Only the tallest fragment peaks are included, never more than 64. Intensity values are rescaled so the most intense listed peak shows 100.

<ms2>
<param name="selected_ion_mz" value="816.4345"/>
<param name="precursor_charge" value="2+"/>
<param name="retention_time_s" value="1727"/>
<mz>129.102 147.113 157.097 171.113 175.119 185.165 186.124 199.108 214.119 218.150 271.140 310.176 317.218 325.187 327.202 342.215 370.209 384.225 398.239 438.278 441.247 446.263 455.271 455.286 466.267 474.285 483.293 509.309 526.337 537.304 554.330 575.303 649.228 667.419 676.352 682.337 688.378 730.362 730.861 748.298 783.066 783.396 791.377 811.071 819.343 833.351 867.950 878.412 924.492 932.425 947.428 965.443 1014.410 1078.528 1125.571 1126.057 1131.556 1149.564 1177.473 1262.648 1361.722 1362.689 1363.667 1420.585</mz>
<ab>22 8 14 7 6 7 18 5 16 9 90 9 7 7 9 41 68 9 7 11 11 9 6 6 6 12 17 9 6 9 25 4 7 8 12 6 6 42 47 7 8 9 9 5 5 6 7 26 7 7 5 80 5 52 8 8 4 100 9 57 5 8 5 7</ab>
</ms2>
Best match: GVNVIAISSDTEEVAK
Certainty: 0.90
Elemental formula: C69H118N18O27
Theoretical neutral mass: 1630.8414 Da
Error: +8.0 ppm
Bonds covered: 14 of 15
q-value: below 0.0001
Protein match: Alkyl hydroperoxide reductase/ Thiol specific antioxidant/ Mal allergen (Celly_2836, F0RBK3)
Location: 63-78
Organism: Cellulophaga lytica
Neutral mass: 1630.854 Da
Fragment annotation: 147.113 [y1 +K] | 218.150 [y2 +A] | 317.218 [y3 +V] | 446.263 [y4 +E] | 575.303 [y5 +E] | 676.352 [y6 +T] | 791.377 [y7 +D] | 878.412 [y8 +S] | 965.443 [y9 +S] | 1078.528 [y10 +I] | 1149.564 [y11 +A] | 1262.648 [y12 +I] | 1361.722 [y13 +V] | 157.097 [b2 +GV] | 271.140 [b3 +N] | 370.209 [b4 +V] | 483.293 [b5 +I] | 554.330 [b6 +A] | 667.419 [b7 +I] | 947.428 [y9-H2O] | 1131.556 [y11-H2O] | 466.267 [b5-NH3] | 537.304 [b6-NH3] | 129.102 [a2] | 342.215 [a4] | 526.337 [a6] | 171.113 [VA internal] | 186.124 [VN-CO internal] | 214.119 [VN internal] | 327.202 [NVI internal] | 398.239 [NVIA internal]

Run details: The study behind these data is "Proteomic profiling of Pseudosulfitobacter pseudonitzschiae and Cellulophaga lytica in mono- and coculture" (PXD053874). The study's record names Cellulophaga lytica and Pseudosulfitobacter pseudonitzschiae. Digestion was done with trypsin. These are HCD spectra acquired on Orbitrap Exploris 480.